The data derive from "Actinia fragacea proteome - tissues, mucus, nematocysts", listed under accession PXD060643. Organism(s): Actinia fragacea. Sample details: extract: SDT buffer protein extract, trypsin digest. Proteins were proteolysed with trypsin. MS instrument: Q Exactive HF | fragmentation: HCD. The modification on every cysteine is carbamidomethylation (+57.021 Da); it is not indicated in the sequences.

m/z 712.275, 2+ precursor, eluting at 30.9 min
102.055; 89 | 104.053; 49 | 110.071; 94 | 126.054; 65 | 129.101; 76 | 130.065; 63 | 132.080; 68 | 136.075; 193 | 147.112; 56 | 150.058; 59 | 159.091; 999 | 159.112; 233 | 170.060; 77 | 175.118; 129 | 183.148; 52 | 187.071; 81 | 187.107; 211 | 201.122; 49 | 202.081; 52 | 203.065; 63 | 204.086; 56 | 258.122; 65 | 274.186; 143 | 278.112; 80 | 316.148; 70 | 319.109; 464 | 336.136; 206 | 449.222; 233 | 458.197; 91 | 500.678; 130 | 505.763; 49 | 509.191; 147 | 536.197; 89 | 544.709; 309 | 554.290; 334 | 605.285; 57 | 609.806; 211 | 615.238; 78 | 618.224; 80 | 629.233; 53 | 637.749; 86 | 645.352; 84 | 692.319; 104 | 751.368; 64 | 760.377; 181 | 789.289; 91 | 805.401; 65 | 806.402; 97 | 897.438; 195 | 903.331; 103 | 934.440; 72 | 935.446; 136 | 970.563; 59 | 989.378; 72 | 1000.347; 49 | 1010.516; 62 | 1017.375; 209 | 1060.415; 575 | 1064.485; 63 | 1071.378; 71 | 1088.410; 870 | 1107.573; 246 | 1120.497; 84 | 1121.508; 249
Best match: DRGECGNNNAWM
Match confidence: confident, 99%
Formula: C55H82N20O21S2; Calculated monoisotopic mass: 1422.5405 Da; Cleavages seen: 7 of 11; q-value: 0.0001; Measured neutral mass: 1422.535 Da; Termini: one end was not made by the enzyme
Peaks accounted for:
mz,ion
102.06,immonium E
104.05,immonium M
150.06,y1
159.09,immonium W
336.14,y2
458.20,b4
500.68,b9-NH3 2+
509.19,b9 2+
536.20,b10-NH3 2+
544.71,b10 2+
618.22,b5
629.23,b11-NH3 2+
637.75,b11 2+
789.29,b7
903.33,b8
989.38,a9
1000.35,b9-NH3
1017.38,b9
1060.42,a10
1071.38,b10-NH3
1088.41,b10